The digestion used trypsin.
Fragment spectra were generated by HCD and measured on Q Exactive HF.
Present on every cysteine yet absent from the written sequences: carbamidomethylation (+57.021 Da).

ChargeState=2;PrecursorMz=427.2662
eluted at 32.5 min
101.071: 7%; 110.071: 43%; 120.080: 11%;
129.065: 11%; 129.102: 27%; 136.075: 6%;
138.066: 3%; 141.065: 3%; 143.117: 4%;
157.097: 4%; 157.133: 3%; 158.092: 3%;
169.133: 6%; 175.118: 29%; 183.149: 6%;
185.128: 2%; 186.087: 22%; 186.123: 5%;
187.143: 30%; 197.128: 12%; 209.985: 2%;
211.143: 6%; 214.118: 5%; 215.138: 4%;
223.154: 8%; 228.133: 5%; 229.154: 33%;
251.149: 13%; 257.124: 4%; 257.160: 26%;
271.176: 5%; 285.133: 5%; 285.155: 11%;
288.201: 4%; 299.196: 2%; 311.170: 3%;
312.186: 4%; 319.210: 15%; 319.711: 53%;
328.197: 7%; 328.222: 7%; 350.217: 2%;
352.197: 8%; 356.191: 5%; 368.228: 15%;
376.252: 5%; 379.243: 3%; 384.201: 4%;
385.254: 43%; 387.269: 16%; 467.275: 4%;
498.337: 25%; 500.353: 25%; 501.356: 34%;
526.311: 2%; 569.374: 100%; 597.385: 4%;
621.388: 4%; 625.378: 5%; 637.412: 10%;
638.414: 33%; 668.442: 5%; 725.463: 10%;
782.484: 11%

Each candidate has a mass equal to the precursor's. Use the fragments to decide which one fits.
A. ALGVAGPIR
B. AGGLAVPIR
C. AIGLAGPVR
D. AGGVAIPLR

AGGVAIPLR (D).

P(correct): 0.99
Assignments:
- 101.071: a(2)
- 129.065: b(2)
- 158.092: a(3)
- 175.118: y(1)
- 186.087: b(3)
- 214.118: int(GGV)
- 228.133: int(GVA)
- 257.160: a(4)
- 271.176: y(2)-17
- 285.155: b(4)
- 288.201: y(2)
- 328.197: a(5)
- 356.191: b(5)
- 368.228: y(3)-17
- 385.254: y(3)
- 498.337: y(4)
- 569.374: y(5)
- 668.442: y(6)
- 725.463: y(7)
- 782.484: y(8)